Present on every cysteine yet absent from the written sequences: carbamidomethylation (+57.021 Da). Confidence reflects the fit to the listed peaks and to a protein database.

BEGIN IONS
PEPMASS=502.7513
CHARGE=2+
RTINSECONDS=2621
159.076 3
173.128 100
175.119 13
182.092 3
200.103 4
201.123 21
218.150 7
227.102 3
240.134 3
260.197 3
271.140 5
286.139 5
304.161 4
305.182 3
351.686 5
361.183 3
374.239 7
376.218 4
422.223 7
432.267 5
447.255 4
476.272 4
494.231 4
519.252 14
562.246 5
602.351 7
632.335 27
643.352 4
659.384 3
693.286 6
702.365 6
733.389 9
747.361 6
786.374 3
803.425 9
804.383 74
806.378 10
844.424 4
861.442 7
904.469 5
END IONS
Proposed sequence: TVGDLSAGER [high, 99%]
Elemental formula: C40H69N13O17 | Calculated monoisotopic mass: 1003.4934 Da | Precursor mass error: -5.4 ppm | Neutral mass: 1003.488 Da | Residues the ladder does not order: T1-V2, S6-A7
Fragment matches: y1 (175.119), y2 (304.161), y3 (361.183), y5 (519.252), y6 (632.335), y7 (747.361), y8 (804.383), b2 (201.123), y8-H2O (786.374), b3-H2O (240.134), a2 (173.128), internal SA (159.076), internal GDL (286.139)
Probable co-eluting peptide: AAQMVEGVAK/2 at m/z 502.26, with y2 (218.150), b3 (271.140), y4 (374.239), y6 (602.351), y7 (733.389)

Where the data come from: Species in the dataset: Alteromonas macleodii and Ruegeria pomeroyi DSS-3. The sample: strain: DSS-3; material: cells; medium: acetate. Cleaved with trypsin. These spectra were measured on Orbitrap Fusion.